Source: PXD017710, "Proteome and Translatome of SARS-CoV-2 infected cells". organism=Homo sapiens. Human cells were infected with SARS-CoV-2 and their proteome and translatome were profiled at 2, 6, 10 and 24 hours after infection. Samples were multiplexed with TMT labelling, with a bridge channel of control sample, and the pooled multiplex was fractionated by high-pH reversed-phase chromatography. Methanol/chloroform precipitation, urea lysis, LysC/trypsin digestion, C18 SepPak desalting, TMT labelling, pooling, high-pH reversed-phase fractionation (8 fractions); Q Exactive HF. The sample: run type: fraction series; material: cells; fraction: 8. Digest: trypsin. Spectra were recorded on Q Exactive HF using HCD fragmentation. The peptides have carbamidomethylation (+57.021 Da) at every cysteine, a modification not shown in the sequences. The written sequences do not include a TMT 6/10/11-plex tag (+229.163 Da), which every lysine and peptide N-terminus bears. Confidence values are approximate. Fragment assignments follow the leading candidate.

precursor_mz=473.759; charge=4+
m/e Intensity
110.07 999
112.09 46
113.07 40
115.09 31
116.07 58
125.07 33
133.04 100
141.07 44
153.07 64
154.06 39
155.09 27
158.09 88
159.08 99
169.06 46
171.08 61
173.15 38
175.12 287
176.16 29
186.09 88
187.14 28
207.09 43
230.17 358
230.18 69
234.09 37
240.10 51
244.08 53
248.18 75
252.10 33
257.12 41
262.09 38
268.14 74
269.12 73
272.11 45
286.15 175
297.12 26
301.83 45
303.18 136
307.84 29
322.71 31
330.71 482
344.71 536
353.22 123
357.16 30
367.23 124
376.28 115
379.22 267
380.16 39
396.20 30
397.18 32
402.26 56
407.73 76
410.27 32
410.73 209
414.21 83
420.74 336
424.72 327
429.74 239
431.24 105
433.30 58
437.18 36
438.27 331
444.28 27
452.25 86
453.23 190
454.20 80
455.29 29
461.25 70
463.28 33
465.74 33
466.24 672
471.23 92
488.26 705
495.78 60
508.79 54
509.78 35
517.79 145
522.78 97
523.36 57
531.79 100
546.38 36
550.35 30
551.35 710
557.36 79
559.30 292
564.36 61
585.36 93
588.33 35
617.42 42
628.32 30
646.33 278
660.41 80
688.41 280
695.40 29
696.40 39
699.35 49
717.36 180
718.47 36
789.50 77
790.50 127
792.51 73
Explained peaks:
175.12	y1 +R
303.18	y2 +Q
431.24	y3 +Q
488.26	y4 +G
559.30	y5 +A
646.33	y6 +S
717.36	y7 +A
367.23	b1 +H
438.27	b2 +A
551.35	b3 +L
688.41	b4 +H
344.71	b4^2
424.72	b5^2 +C
531.79	b7^2 +TI
588.33	b8^2 +L
158.09	y1-NH3
286.15	y2-NH3
414.21	y3-NH3
471.23	y4-NH3
628.32	y6-H2O
699.35	y7-H2O
466.24	b6-H2O^2
410.27	a2
523.36	a3
660.41	a4
141.07	AS-H2O internal
159.08	AS internal
186.09	GQ internal
234.09	CT-CO internal
244.08	CT-H2O internal
257.12	QQ internal
262.09	CT internal
110.07	Imm-H
112.09	Imm-R-NH3
133.04	Imm-C(cam)
230.17	tag ion
Peptide candidates:
* HALHCTILASAGQQR - 99%
Calculated monoisotopic mass: 1891.0049 Da; Matched intensity: 61%; Cleavages seen: 13 of 14; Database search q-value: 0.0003